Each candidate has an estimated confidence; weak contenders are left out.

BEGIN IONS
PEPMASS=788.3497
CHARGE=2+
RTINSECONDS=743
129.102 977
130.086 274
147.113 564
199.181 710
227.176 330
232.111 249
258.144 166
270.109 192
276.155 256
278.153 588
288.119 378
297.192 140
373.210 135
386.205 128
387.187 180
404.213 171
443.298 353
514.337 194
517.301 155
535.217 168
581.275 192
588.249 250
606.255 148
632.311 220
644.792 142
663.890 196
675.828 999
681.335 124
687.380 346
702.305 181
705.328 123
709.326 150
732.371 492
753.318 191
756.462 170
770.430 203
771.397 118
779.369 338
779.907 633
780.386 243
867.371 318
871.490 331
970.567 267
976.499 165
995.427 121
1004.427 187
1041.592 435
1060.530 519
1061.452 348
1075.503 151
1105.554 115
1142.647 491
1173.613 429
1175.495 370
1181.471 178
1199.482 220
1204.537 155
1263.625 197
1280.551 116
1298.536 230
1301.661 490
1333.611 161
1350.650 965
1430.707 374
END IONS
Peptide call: ATDINGHNGDCTVMK - near certain, 99%
Modifications: none | Elemental formula: C62H102N20O24S2 | Calculated monoisotopic mass: 1574.6817 Da | Mass error: +2.0 ppm | Share of listed intensity explained: 31% | Bonds covered: 10 of 14
Fragment ions: 147.113 y1, 278.153 y2, 581.275 y5, 867.371 y8, 1004.427 y9, 1061.452 y10, 1175.495 y11, 588.249 y11++, 644.792 y12++, 702.305 y13++, 288.119 b3, 709.326 b7, 1199.482 b12, 1298.536 b13, 129.102 y1-H2O, 130.086 y1-NH3, 270.109 b3-H2O, 1181.471 b12-H2O, 681.335 a7

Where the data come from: The biological material was derived from Akkermansia muciniphila ATCC BAA-835. The proteins were cleaved with trypsin. The mass spectrometer used was Orbitrap Exploris 480, with HCD as the fragmentation method.